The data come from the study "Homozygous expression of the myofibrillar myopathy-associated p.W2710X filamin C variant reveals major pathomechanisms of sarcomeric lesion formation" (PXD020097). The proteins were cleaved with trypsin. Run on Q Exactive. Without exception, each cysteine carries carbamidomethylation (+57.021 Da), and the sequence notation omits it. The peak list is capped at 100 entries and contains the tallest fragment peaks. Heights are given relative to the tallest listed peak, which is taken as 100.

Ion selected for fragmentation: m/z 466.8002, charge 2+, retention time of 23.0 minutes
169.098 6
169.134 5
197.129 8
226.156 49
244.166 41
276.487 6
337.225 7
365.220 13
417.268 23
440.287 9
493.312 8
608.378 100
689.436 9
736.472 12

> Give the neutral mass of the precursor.
931.586 Da, obtained as 2 × (m/z − 1.00728).

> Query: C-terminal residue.
K (lysine).

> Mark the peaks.
y(2) +PK 244.166
y(4) +PV 440.287
y(6) +PA 608.378
y(7) +K 736.472
y(8)^2 +P 417.268
b(2) +VP 197.129
b(5) +KPA 493.312
b(7) +PV 689.436
y(2)-H2O 226.156
a(2) 169.134
internal PA 169.098
internal PAPV 365.220

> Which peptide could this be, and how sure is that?
- VPKPAPVPK (99%)

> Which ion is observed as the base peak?
The signal at m/z 608.378 is annotated y(6): the last 6 residues (PAPVPK), charge 1+.

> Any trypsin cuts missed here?
Count: 0.